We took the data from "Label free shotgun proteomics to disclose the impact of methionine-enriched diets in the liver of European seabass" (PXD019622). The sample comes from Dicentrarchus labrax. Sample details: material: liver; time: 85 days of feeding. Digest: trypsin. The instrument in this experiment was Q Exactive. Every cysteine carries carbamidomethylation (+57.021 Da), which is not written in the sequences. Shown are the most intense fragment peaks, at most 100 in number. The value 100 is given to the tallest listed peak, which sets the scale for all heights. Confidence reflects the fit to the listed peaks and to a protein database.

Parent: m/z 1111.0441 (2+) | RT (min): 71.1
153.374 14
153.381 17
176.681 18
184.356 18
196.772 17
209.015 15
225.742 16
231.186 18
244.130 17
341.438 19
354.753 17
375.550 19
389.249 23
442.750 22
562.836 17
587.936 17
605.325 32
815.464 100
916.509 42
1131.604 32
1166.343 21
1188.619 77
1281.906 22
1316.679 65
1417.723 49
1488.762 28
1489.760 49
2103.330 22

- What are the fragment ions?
  389.249 [y3] | 605.325 [y5] | 815.464 [y7] | 916.509 [y8] | 1131.604 [y10] | 1188.619 [y11] | 1316.679 [y12] | 1417.723 [y13] | 1488.762 [y14] | 244.130 [b3] | 1489.760 [y14 M+1]

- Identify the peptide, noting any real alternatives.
  VGSVTCEATQGSQTPLSETLR [99%]